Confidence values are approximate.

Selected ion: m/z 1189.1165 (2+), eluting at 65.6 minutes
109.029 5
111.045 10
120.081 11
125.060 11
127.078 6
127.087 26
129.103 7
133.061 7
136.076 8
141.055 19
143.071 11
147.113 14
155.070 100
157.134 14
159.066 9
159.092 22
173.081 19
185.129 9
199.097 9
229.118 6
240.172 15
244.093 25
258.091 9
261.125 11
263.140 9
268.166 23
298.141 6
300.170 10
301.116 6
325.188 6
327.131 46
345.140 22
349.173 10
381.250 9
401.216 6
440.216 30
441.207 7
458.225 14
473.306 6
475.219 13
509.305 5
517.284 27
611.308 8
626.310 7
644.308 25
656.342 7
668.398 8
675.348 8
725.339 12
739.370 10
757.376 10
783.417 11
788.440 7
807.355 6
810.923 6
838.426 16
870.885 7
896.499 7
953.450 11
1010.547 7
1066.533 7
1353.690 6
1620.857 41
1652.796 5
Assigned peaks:
147.113 → y1
349.173 → y3
611.308 → y5
725.339 → y6
838.426 → y7
953.450 → y8
1066.533 → y9
1353.690 → y12
1620.857 → y15
810.923 → y15^2
244.093 → b2
345.140 → b3
458.225 → b4
644.308 → b5
757.376 → b6
129.103 → y1-18
327.131 → b3-18
440.216 → b4-18
739.370 → b6-18
268.166 → int(LPG)
381.250 → int(LPGL)
401.216 → int(TLW)
136.076 → Imm-Y
159.092 → Imm-W
Ranking: {"DQTLWLPGLSSLLDLNYVSDK": 0.99}
Formula: C108H169N25O35; Intensity explained: 45%; Order taken from the database: D1-Q2, P7-L9, S10-L12, Y17-V18, S19-D20

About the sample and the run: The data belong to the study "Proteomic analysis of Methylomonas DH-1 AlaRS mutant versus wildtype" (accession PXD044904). The specimen is from Methylomonas sp. Experimental condition: strain: DH-1; material: cells; medium: nitrate mineral salts medium with 20% methane. Digestion: trypsin. Mass spectrometer: Q Exactive Plus. Fragmentation method: HCD.